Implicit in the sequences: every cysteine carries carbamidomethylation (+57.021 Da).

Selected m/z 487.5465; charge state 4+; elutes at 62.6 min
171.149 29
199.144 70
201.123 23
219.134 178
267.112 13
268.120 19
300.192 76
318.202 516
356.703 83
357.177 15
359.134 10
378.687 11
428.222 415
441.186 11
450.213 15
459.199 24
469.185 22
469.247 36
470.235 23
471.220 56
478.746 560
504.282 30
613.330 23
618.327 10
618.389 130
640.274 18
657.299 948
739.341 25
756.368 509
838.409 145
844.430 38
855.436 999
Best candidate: no reliable match

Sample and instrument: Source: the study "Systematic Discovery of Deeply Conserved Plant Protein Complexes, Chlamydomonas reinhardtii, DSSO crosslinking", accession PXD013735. Taxon: Chlamydomonas reinhardtii. The sample: run type: fraction series; strain: UTEX 90; material: whole-cell native extract; treatment: DSSO crosslinking (0.5 mM, 1 hour); extract: size exclusion chromatography fraction of native extract; fraction: SEC fraction 13. Digestion of the proteins employed chymotrypsin. Acquisition: CID on Orbitrap Fusion Lumos.